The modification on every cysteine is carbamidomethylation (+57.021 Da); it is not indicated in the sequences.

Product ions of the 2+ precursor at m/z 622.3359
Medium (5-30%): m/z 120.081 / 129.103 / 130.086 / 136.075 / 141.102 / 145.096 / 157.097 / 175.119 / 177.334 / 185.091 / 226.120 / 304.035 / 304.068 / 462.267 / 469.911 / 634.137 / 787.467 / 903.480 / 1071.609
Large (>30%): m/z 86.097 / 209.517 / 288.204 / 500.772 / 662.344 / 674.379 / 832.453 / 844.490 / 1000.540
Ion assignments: {"175.119": "y_1 +R", "462.267": "y_4 +SLS", "662.344": "y_6 +AE", "832.453": "y_8 +GL", "903.480": "y_9 +A", "1000.540": "y_10 +P", "500.772": "y_10^2", "157.097": "b_2 +GV", "226.120": "b_3-H2O", "129.103": "a_2", "185.091": "internal SP", "86.097": "immonium L/I"}
Top candidate: GVSPAGLAESLSR (almost certain)
Molecular formula: C52H90N16O19 | Share of listed intensity explained: 43% | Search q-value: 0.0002 | Protein match: protein-serine/threonine phosphatase (TGME49_232340, S8F5Y7) | Neutral mass: 1242.657 Da | Order taken from the database: G1-V2, G6-L7, A8-E9, S10-S12
Likely interfering peptide: TAGGLGLAVTDIR [z=2] - y_2 288.204, y_6 674.379, y_7 787.467, y_8 844.490, y_11 1071.609

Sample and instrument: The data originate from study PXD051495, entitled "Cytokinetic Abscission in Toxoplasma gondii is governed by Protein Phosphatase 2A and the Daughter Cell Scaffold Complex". The sample material stems from Toxoplasma gondii. The study characterizes a predicted protein phosphatase 2A complex (PP2A-2) and Daughter Cell Scaffold proteins needed for cytokinetic abscission in Toxoplasma gondii tachyzoites. Co-immunoprecipitation of epitope-tagged PP2A-A2 (myc) and PP2A-C2 (Ty) from conditional knockdown strains, with the parental DiCre strain as control, was analysed by mass spectrometry to find interacting partners, in one biological replicate; the soluble input fraction was also analysed. Enzyme used for proteolysis: trypsin. What were the spectra measured on? Q Exactive HF.